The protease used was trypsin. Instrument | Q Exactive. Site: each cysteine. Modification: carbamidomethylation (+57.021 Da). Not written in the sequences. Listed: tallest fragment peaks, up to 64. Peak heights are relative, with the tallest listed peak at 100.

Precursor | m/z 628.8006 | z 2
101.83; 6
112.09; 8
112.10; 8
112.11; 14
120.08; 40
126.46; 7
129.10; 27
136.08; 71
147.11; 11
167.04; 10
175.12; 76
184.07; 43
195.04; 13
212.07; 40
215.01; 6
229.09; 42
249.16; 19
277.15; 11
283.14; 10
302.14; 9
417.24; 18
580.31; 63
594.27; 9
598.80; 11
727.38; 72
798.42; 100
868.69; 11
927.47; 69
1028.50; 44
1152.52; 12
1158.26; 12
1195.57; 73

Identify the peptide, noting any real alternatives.
#1 NNTEAFYIER (confidence 0.99)

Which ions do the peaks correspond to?
798.42 → y6
175.12 → y1
727.38 → y5
136.08 → immonium Y
927.47 → y7
580.31 → y4
1028.50 → y8
229.09 → b2
120.08 → immonium F
212.07 → b2-17
249.16 → int(YI-28)
417.24 → y3
277.15 → int(YI)
302.14 → int(TEA)
112.09 → immonium R-17